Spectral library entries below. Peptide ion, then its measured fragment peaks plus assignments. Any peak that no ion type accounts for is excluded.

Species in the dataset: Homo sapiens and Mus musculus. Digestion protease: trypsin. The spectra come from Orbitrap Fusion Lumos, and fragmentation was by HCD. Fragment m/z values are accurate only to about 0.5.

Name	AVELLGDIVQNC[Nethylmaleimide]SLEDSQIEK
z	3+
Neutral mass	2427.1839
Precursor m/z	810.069
143.24 , 396 "a2"
171.10 , 705 "b2"
258.17 , 265 "y2-H2O"
276.22 , 320 "y2"
300.15 , 728 "b3"
371.17 , 282 "y3-H2O"
389.22 , 308 "y3"
413.26 , 541 "b4"
517.34 , 276 "y4"
526.32 , 494 "b5"
583.37 , 293 "b6"
604.36 , 347 "y5"
698.37 , 471 "b7"
719.32 , 504 "y6"
791.40 , 268 "b14^2"
848.44 , 719 "y7"
923.45 , 999 "y15^2"
961.49 , 399 "y8"
962.41 , 279 "y8 iso1"
1048.56 , 617 "y9"
1049.50 , 302 "y9 iso1"
1276.48 , 336 "y10"
1390.58 , 475 "y11"
1391.62 , 398 "y11 iso1"
1518.66 , 299 "y12"
Reliability: confident

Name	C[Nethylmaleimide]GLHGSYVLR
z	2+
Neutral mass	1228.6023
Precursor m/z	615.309
110.21 , 175 "imm. H"
136.08 , 178 "imm. Y"
158.16 , 78 "y1-NH3"
175.14 , 447 "y1"
271.16 , 98 "y2-NH3"
286.13 , 309 "b2"
288.25 , 155 "y2"
371.15 , 134 "a3"
387.32 , 85 "y3"
416.39 , 710 "y7^2"
508.27 , 176 "a4"
536.23 , 235 "b4"
550.35 , 112 "y4"
606.21 , 223 "prec-H2O^2"
637.45 , 194 "y5"
676.42 , 154 "y6-H2O"
694.40 , 999 "y6"
695.37 , 324 "y6 iso1"
831.43 , 498 "y7"
832.38 , 202 "y7 iso1"
843.40 , 91 "b7"
942.50 , 199 "b8"
1055.55 , 79 "b9"
Reliability: confident

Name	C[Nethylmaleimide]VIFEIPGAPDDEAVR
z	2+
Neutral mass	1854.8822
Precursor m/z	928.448
175.19 , 43 "y1"
300.16 , 82 "a2"
328.17 , 193 "b2"
345.22 , 21 "y3"
413.26 , 113 "a3"
441.21 , 417 "b3"
442.28 , 94 "b3 iso1"
474.34 , 72 "y4"
560.30 , 49 "a4"
588.33 , 161 "b4"
589.29 , 91 "y5"
590.16 , 25 "y5 iso1"
717.33 , 90 "b5"
718.26 , 46 "b5 iso1"
801.40 , 134 "y7"
1008.46 , 21 "y10-H2O"
1009.47 , 25 "y10-NH3"
1010.50 , 20 "y10-NH3 iso1"
1026.51 , 999 "y10"
1027.50 , 458 "y10 iso1"
1139.59 , 74 "y11"
1140.62 , 55 "y11 iso1"
1268.61 , 42 "y12"
1269.60 , 22 "y12 iso1"
1415.68 , 26 "y13"
Reliability: confident

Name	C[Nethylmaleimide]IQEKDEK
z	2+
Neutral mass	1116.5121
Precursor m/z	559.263
129.17 , 678 "y1-H2O"
147.20 , 568 "y1"
201.10 , 216 "a1"
258.17 , 993 "y2-H2O"
276.22 , 999 "y2"
314.17 , 793 "a2"
342.19 , 432 "b2"
391.19 , 461 "y3"
445.32 , 228 "y7^2"
470.30 , 219 "b3"
501.31 , 244 "y4-H2O"
519.30 , 295 "y4"
550.51 , 558 "prec-H2O^2"
599.27 , 259 "b4"
648.32 , 329 "y5"
759.36 , 702 "y6-NH3"
760.38 , 239 "y6-NH3 iso1"
776.39 , 621 "y6"
777.35 , 190 "y6 iso1"
824.44 , 229 "b6-H2O"
842.42 , 891 "b6"
843.43 , 433 "b6 iso1"
971.45 , 239 "b7"
Reliability: confident

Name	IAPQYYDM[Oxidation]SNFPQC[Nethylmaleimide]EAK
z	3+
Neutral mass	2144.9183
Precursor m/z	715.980
147.09 , 193 "y1"
157.11 , 176 "a2"
201.08 , 446 "y2-NH3"
218.18 , 114 "y2"
400.77 , 425 "y6^2"
573.38 , 235 "b5"
575.23 , 161 "y4"
686.31 , 278 "y5-NH3"
703.32 , 129 "y5"
736.33 , 219 "b6"
800.37 , 999 "y6"
801.51 , 280 "y6 iso1"
947.58 , 337 "y7"
Reliability: confident